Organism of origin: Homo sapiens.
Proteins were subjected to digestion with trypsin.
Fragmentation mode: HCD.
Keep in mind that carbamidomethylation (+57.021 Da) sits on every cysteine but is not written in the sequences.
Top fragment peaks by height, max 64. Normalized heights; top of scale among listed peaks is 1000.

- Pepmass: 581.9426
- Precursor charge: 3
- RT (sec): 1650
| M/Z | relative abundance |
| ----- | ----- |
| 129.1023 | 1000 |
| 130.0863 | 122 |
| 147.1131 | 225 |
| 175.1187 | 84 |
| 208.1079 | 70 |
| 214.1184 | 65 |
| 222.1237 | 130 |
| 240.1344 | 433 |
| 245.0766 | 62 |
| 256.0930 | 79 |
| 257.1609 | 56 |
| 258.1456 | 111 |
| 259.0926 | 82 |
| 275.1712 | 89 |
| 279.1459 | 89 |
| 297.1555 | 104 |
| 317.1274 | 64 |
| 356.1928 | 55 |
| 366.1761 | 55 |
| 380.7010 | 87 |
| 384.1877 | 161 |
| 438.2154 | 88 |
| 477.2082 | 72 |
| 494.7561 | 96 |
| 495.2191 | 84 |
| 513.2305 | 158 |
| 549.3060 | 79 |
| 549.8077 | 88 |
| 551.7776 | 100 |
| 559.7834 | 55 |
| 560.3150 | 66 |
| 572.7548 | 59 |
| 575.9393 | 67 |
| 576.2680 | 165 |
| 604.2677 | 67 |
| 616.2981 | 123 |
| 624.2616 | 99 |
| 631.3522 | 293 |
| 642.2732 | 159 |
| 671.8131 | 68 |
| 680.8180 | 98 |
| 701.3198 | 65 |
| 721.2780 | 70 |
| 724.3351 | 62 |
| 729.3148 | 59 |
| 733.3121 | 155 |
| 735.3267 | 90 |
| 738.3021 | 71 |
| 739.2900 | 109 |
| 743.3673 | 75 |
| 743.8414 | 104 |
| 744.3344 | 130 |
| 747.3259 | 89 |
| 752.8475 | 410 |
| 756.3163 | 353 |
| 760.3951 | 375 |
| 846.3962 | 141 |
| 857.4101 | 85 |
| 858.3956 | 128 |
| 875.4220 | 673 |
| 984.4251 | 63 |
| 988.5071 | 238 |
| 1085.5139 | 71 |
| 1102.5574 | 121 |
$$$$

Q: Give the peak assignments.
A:
129.1023: y1-H2O
875.4220: y7
240.1344: b2
752.8475: y13^2+
760.3951: y6
756.3163: b7
631.3522: y5
988.5071: y8
147.1131: y1
576.2680: precursor-NH3^3+
384.1877: b4
642.2732: b6
513.2305: b5
222.1237: b2-H2O
744.3344: y13-NH3^2+
858.3956: y7-NH3
616.2981: y10^2+
130.0863: y1-NH3
1102.5574: y9
258.1456: y2-NH3
739.2900: b7-NH3
743.8414: y13-H2O^2+
297.1555: b3
551.7776: y9^2+
624.2616: b6-H2O
680.8180: y11^2+
494.7561: y8^2+
735.3267: b13^2+
275.1712: y2
279.1459: b3-H2O
438.2154: y7^2+
380.7010: y6^2+
857.4101: y7-H2O
495.2191: b5-H2O
259.0926: int(EE)
743.3673: y6-NH3
738.3021: b7-H2O
1085.5139: y9-NH3
671.8131: y11-H2O^2+
575.9393: precursor-H2O^3+
560.3150: y4
984.4251: b9
724.3351: y12^2+
245.0766: int(DE)
257.1609: y2-H2O
356.1928: a4
366.1761: b4-H2O

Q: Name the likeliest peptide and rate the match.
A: (pyro)-QKGSEENLDEAREQK (very strong)

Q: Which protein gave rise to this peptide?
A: Alpha-adducin (ADD1, P35611), residues 583 to 597.

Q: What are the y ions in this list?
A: y1, y2, y4, y5, y6, y7, y8, y9, y10, y11, y12 and y13.

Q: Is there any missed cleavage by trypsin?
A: Yes, 2: after K2 and R12.